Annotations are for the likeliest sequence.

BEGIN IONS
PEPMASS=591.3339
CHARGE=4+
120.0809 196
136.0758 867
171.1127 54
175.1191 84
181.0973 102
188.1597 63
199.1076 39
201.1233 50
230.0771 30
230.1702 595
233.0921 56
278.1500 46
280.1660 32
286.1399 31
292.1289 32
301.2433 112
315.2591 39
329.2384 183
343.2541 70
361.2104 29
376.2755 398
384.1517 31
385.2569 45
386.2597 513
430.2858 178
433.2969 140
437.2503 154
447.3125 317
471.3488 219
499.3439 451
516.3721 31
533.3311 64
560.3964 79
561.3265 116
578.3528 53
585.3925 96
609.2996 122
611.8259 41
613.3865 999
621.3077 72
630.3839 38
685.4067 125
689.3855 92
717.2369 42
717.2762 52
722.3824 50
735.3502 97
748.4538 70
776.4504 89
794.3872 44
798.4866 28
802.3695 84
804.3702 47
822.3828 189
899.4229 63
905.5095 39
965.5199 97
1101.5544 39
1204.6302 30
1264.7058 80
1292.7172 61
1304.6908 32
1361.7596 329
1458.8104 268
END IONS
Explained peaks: y1 +K[TMT6plex] = 376.2755; y2 +A = 447.3125; y3 +L = 560.3964; y7 = 965.5199; y10 +TVV = 1264.7058; y11 +P = 1361.7596; y12 +P = 1458.8104; b1 +[TMT6plex]-V = 329.2384; b2 +G = 386.2597; b3 +I = 499.3439; b4 +N = 613.3865; b5 +Y = 776.4504; y2-NH3 = 430.2858; a1 = 301.2433; a3 = 471.3488; a4 = 585.3925; a5 = 748.4538; GI internal = 171.1127; PT-H2O internal = 181.0973; PT internal = 199.1076; TV internal = 201.1233; YQ internal = 292.1289; immonium Y = 136.0758; whole tag = 230.1702
Ranked matches:
1) [TMT6plex]-VGINYQPPTVVPNGDLAK[TMT6plex] plus a sodium ion in place of a proton (+21.982 Da), site not determined (90%)
Neutral mass: 2361.306 Da

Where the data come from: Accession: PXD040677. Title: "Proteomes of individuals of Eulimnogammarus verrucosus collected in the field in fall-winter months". Sample details: organism: Eulimnogammarus verrucosus; material: whole body; setting: lake littoral, field collected. Enzyme used for proteolysis: trypsin. The spectra were recorded on Q Exactive HF. Processing: isotope clusters collapsed and converted to charge 1; other peaks left as measured.